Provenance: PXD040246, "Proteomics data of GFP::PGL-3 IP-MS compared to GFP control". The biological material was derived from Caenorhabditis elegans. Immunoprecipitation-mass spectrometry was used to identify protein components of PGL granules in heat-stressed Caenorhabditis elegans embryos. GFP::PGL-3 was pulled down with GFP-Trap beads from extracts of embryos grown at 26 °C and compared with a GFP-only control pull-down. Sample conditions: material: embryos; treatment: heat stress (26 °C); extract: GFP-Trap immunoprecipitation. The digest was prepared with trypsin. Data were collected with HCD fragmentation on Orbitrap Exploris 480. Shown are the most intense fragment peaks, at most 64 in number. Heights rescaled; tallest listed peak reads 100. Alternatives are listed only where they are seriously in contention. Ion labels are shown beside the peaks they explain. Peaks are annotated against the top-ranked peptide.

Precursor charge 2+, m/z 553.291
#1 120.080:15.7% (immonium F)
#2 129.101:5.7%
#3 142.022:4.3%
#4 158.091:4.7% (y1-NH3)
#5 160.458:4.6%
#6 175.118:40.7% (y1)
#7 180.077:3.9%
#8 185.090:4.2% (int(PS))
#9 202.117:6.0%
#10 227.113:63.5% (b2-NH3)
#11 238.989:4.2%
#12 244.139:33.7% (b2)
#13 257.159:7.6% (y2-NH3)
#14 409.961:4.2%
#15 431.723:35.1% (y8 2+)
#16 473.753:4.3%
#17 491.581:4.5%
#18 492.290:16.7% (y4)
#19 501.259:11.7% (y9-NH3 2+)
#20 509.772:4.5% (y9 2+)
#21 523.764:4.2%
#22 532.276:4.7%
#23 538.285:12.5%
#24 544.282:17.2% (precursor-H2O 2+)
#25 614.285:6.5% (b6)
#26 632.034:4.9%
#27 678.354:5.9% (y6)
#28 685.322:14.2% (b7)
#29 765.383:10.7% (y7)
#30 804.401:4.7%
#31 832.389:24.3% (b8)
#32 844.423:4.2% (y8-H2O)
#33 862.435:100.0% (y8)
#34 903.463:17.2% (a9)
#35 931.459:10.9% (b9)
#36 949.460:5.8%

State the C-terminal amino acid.
R = arginine.

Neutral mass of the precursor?
A neutral mass of 1104.567 Da follows from (m/z − 1.00728) × 2.

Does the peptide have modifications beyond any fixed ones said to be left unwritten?
Nope.

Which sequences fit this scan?
SRPSGEAFVR
ID confidence: 0.99